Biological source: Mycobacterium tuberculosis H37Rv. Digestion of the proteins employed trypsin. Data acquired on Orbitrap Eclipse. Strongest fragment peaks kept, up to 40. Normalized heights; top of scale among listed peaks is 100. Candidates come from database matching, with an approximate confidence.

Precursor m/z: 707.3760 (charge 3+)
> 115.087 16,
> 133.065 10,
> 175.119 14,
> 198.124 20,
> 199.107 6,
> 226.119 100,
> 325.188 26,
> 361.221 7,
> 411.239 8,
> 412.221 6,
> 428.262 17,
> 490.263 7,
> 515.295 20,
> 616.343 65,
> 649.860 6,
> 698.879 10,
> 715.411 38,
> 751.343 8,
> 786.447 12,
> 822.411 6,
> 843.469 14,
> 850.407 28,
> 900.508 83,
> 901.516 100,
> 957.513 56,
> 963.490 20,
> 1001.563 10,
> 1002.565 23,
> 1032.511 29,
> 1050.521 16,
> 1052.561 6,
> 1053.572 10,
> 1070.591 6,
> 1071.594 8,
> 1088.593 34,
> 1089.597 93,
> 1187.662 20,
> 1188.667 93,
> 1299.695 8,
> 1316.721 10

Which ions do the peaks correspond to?
a2 at 115.087, y1 at 175.119, y4-NH3 at 411.239, y4 at 428.262, y5 at 515.295, y6 at 616.343, y7 at 715.411, b8 at 751.343, y8 at 786.447, a9 at 822.411, y9 at 843.469, b9 at 850.407, y11 at 957.513, b10 at 963.490, b11-H2O at 1032.511, b11 at 1050.521, y12-NH3 at 1053.572, y12 at 1070.591

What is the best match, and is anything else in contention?
AALADHDGVLSLGGGAVTSPGVR
ID confidence: confident

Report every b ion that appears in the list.
b8, b9, b10 and b11.

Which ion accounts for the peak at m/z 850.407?
The peak at m/z 850.407 is assigned to b9, which represents the first 9 residues (AALADHDGV), charge 1+.

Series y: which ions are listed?
y1, y4, y5, y6, y7, y8, y9, y11 and y12.